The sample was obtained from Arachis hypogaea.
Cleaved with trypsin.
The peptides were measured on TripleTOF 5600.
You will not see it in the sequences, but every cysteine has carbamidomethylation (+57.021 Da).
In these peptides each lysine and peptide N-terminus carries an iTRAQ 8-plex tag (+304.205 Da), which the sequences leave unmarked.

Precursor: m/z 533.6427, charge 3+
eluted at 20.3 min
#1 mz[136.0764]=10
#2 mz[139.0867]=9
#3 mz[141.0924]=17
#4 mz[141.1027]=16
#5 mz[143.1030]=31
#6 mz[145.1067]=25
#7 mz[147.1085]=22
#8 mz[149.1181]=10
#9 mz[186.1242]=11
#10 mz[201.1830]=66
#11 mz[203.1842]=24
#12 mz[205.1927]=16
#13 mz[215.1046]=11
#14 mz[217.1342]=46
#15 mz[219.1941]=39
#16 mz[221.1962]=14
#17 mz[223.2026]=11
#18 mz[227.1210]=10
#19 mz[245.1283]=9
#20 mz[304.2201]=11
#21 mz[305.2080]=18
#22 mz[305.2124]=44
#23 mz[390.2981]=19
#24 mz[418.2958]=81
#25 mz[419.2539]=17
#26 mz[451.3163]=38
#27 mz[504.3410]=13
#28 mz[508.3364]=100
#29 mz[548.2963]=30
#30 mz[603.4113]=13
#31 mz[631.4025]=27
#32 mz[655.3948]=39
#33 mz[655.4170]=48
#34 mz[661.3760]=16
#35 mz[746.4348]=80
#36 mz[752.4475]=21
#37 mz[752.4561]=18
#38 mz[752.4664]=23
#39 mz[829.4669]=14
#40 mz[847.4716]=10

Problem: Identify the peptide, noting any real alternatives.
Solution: INVDTPFGK
Confidence in the match: 99%

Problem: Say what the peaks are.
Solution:
  508.3364 y2
  418.2958 b1
  746.4348 b4
  655.4170 y3
  217.1342 internal PF-CO
  305.2124 intact tag
  451.3163 y1
  631.4025 b3
  390.2981 a1
  752.4561 y4
  829.4669 b5-H2O
  603.4113 a3
  504.3410 a2
  847.4716 b5
  245.1283 internal PF

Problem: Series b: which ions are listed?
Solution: b1, b3, b4 and b5.

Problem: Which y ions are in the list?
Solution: y1, y2, y3 and y4.

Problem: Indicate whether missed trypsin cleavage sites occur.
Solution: Missed sites: 0.